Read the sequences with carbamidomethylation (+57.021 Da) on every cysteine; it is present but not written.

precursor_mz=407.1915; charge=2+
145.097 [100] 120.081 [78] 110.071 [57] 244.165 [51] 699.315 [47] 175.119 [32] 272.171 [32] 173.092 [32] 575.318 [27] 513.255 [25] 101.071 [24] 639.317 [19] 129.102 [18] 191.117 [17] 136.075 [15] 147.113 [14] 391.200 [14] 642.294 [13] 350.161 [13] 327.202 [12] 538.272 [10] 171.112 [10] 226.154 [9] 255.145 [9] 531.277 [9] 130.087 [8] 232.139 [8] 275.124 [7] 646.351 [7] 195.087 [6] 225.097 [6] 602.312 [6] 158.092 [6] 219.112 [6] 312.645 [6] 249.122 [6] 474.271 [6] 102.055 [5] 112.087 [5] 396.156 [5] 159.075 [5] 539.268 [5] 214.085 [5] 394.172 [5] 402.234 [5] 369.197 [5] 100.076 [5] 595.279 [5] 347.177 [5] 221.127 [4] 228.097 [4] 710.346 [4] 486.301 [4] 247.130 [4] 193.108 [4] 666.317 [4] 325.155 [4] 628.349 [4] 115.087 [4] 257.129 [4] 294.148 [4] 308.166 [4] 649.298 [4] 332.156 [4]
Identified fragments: 102.055 is Imm-E | 120.081 is Imm-F | 129.102 is y1-H2O | 130.087 is y1-NH3 | 147.113 is y1 | 191.117 is a2 | 219.112 is b2 | 294.148 is y2 | 347.177 is y3-H2O | 402.234 is y4-CH4SO | 531.277 is y5-CH4SO | 595.279 is y5 | 602.312 is y6-CH4SO | 649.298 is y6-NH3 | 666.317 is y6
Possible peptides:
#1 FAETAM[+15.9949]K | 90%
Precursor error: -6.6 ppm; Matched intensity: 21%; Bonds covered: 4 of 6; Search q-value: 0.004

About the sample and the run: Proteins were proteolysed with trypsin. Fragmentation: HCD; instrument: Q Exactive HF.